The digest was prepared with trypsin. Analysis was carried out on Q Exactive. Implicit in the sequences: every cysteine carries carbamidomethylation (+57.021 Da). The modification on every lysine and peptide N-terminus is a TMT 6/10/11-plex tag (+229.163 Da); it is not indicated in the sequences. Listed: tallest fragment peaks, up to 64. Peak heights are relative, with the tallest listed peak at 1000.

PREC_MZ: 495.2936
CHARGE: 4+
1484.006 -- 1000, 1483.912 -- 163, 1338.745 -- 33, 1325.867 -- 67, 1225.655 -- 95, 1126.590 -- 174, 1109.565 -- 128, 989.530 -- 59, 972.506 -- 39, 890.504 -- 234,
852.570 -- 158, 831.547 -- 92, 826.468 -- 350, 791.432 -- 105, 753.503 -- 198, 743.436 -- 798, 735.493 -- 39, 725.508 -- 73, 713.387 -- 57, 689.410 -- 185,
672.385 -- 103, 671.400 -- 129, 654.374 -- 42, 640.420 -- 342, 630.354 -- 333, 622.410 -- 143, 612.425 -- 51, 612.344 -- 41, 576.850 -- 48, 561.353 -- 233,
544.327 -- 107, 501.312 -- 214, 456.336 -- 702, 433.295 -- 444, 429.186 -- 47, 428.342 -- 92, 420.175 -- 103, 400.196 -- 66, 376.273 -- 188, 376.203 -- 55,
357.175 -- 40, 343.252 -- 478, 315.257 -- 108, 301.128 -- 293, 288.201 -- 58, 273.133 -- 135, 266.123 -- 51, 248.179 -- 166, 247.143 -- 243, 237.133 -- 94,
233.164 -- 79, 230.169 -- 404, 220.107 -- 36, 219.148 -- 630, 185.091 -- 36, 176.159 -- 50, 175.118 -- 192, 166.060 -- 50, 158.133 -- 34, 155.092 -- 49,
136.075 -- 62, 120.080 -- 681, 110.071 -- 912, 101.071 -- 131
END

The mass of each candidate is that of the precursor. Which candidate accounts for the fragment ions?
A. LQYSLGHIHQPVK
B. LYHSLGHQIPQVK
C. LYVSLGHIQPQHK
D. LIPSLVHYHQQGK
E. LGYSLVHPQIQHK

D fits best. b and y ion matches: 3 for A, 2 for B, 2 for C, 17 for D and 2 for E.

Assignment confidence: firm, 99%
Annotation: immonium H 110.071, b2 456.336, b1 343.252, y2 433.295, cleaved tag 230.169, y5 826.468, b4 640.420, int HY 301.128, y3 561.353, b5 753.503, y1 376.273, y4 689.410, y7 1126.590, b6 852.570, b4-H2O 622.410, int HY-CO 273.133, immonium Q 101.071, y4-H2O 671.400, y7-NH3 1109.565, a1 315.257, y3-NH3 544.327, y4-NH3 672.385, y8 1225.655, int VH 237.133, a2 428.342, a5 725.508, int VHY 400.196, immonium Y 136.075, y6 989.530, y10 2+ 713.387, y7 3+ 376.203, a4 612.425, int HQ 266.123, b8 2+ 576.850, int YHQ 429.186, b5-H2O 735.493, y6-NH3 972.506, int PS 185.091, y9 1338.745